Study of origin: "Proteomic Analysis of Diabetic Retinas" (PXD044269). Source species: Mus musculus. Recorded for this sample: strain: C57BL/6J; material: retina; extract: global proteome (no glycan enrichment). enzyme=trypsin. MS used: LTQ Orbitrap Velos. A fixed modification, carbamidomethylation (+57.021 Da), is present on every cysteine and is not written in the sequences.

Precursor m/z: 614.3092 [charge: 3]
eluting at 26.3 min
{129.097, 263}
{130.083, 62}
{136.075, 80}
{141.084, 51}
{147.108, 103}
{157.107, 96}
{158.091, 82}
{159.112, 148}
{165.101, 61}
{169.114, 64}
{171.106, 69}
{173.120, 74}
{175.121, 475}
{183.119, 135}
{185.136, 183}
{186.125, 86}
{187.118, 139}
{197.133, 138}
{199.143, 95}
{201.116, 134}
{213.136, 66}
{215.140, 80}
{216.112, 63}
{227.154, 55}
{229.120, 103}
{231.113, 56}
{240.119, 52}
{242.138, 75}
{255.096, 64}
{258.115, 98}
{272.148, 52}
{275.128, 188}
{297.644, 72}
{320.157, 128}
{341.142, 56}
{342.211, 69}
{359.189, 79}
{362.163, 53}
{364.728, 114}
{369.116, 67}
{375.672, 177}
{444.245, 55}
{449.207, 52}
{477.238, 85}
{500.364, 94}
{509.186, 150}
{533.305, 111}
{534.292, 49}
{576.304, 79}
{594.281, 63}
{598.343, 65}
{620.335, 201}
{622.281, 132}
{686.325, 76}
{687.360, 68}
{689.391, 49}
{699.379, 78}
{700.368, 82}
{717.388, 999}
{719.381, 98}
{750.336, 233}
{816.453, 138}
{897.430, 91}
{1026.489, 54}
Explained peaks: 175.12 (y1), 533.31 (y5), 620.34 (y6), 717.39 (y7), 816.45 (y8), 275.13 (b2), 362.16 (b3), 509.19 (b4), 255.10 (b4^2+), 622.28 (b5), 750.34 (b6), 375.67 (b6^2+), 449.21 (b7^2+), 158.09 (y1-NH3), 342.21 (y3-NH3), 699.38 (y7-H2O), 700.37 (y7-NH3), 594.28 (a5)
Assignment: HHSM[+15.9949]LQFQVPSSSLAR
Estimated confidence: 0.99
Mods: oxidation on M4; Molecular formula: C79H125N25O24S; Bonds covered: 11 of 15; Taxon: Mus musculus; Measured neutral mass: 1839.906 Da